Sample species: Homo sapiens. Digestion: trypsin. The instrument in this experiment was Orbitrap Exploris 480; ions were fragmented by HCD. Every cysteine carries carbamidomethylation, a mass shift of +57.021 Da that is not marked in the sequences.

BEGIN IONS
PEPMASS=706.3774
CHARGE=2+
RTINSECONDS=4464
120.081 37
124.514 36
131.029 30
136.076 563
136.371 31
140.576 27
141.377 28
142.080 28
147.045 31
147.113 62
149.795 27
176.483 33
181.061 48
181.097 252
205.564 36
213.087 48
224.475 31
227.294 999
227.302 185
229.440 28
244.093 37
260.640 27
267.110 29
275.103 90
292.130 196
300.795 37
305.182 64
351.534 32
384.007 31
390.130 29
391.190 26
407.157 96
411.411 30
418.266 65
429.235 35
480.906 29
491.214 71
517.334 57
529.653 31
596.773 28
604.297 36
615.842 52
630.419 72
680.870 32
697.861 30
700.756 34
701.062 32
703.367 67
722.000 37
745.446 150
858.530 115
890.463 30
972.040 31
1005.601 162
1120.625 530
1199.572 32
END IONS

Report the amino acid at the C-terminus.
K, lysine.

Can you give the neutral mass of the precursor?
Multiplying (m/z − 1.00728) by 2 gives a neutral mass of 1410.740 Da.

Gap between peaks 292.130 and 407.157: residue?
Observed 115.027, residue mass 115.027, matched to aspartate (D).

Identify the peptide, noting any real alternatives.
YQDFLDIVLSAK
Estimated confidence: 0.99

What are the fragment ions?
- 136.08: immonium Y
- 1120.63: y10
- 292.13: b2
- 1005.60: y9
- 745.45: y7
- 858.53: y8
- 407.16: b3
- 275.10: b2-NH3
- 630.42: y6
- 491.21: DFLD internal
- 418.27: y4
- 305.18: y3
- 147.11: y1
- 517.33: y5
- 615.84: y11-H2O^2+
- 244.09: QD internal
- 120.08: immonium F
- 697.86: precursor-NH3^2+
- 390.13: b3-NH3

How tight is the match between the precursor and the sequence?
The theoretical m/z is 706.3770, which gives an error of +0.5 ppm.

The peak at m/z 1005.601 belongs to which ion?
m/z 1005.601 is y9: the last 9 residues (FLDIVLSAK), charge 1+.